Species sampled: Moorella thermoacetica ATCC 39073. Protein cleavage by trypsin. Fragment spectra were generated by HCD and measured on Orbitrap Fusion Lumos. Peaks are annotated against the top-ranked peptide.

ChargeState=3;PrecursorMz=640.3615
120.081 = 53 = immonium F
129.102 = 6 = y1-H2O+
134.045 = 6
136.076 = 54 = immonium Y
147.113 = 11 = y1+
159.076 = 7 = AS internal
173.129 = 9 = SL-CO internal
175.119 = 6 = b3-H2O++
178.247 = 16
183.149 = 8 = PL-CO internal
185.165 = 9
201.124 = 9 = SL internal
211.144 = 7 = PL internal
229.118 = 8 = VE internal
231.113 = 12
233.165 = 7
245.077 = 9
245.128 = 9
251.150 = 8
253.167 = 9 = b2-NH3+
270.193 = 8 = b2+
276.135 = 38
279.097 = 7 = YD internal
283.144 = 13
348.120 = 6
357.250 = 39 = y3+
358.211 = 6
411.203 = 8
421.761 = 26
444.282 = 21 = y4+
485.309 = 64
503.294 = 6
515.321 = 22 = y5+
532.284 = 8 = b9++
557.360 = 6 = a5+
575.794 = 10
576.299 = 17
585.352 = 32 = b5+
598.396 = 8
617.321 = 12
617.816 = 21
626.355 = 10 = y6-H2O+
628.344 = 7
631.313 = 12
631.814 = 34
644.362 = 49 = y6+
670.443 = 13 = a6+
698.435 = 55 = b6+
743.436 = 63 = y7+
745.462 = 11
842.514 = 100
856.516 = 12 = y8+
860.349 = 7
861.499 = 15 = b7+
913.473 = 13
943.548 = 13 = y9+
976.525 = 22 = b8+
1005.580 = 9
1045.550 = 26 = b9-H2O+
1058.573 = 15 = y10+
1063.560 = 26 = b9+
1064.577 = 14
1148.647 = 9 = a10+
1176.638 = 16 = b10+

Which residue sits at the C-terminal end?
Lysine, K.

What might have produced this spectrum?
LRPAFLYDSLVEASPLK (0.99)